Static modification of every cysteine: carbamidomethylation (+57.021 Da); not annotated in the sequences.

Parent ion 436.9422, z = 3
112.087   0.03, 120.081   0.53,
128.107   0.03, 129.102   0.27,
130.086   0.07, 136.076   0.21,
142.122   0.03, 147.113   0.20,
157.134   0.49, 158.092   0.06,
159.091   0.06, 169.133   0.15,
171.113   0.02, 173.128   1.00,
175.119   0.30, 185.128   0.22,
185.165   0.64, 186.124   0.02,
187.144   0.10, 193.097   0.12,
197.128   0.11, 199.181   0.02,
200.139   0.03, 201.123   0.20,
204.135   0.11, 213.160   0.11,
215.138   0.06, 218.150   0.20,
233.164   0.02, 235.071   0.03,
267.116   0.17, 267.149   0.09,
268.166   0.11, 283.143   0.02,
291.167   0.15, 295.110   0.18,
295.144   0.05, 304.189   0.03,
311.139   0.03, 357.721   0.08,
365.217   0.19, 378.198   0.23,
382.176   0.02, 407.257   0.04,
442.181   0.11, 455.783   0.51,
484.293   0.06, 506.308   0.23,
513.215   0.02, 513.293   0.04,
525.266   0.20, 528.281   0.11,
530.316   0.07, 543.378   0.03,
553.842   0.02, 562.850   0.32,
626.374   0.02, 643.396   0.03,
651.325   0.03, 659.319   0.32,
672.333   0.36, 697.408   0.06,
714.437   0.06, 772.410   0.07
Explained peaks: 175.119 = y1 +R; 530.316 = y5; 643.396 = y6 +I; 714.437 = y7 +A; 357.721 = y7++; 407.257 = y8++ +V; 455.783 = y9++ +P; 506.308 = y10++ +T; 562.850 = y11++ +L; 185.128 = b2 +AL; 158.092 = y1-NH3; 513.293 = y5-NH3; 626.374 = y6-NH3; 697.408 = y7-NH3; 553.842 = y11-H2O++; 157.134 = a2; 268.166 = int(PVA); 112.087 = immonium R-NH3
Best candidate: ALLTPVAIAAGRR (firm)
Modifications: none
Calculated mass: 1307.8038 Da
Error: +0.8 ppm
Cleavages seen: 8 of 12
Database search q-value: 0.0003
Protein match: Glutathione reductase (DPMN_140831, A0A9D4GC94)
Residues: 320-332
Neutral mass: 1307.805 Da

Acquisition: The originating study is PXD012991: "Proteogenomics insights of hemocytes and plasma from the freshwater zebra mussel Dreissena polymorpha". The origin of the sample is Dreissena polymorpha. Protease for the digest: trypsin. For these measurements the instrument was Q Exactive.